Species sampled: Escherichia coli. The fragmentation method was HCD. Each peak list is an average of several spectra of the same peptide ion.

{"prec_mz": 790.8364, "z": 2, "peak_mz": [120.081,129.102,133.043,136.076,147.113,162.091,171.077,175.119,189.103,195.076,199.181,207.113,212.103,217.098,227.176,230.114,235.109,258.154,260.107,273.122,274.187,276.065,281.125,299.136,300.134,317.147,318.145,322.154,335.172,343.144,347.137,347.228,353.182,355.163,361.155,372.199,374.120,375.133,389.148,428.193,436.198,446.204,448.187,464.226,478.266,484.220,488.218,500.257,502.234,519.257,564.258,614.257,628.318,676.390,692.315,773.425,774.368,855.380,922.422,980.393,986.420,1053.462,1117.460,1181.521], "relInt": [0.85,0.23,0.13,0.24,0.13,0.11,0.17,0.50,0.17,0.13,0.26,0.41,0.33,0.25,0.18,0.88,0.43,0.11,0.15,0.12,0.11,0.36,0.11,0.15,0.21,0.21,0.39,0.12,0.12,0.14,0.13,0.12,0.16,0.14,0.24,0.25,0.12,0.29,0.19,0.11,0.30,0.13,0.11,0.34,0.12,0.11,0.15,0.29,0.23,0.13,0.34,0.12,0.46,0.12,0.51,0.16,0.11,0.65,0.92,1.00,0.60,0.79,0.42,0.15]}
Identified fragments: 175.119 = y1, 322.154 = y2, 436.198 = y3, 564.258 = y4, 692.315 = y5, 855.380 = y6, 428.193 = y6^2+, 986.420 = y7, 1117.460 = y8, 235.109 = b2, 258.154 = y2-CH4SO, 372.199 = y3-CH4SO, 500.257 = y4-CH4SO, 628.318 = y5-CH4SO, 922.422 = y7-CH4SO, 1053.462 = y8-CH4SO, 1181.521 = y9-CH4SO, 217.098 = b2-H2O, 318.145 = b3-H2O, 446.204 = b4-H2O, 207.113 = a2, 299.136 = int. STQ-H2O, 317.147 = int. STQ, 343.144 = int. TQM-H2O, 361.155 = int. TQM, 448.187 = int. STQM, 120.081 = Imm-F, 136.076 = Imm-Y
Peptide: FSTQMMYQQNM[+15.9949]R
Reliability: almost certain, 99%
Mods: oxidation on M11 | Elemental formula: C65H101N19O21S3 | Intensity explained: 57% | Source protein: Flagellar hook-associated protein 3 (flgL, P29744) | Species: Escherichia coli | Order not fixed by the main ion series: F1-S2, T3-Q4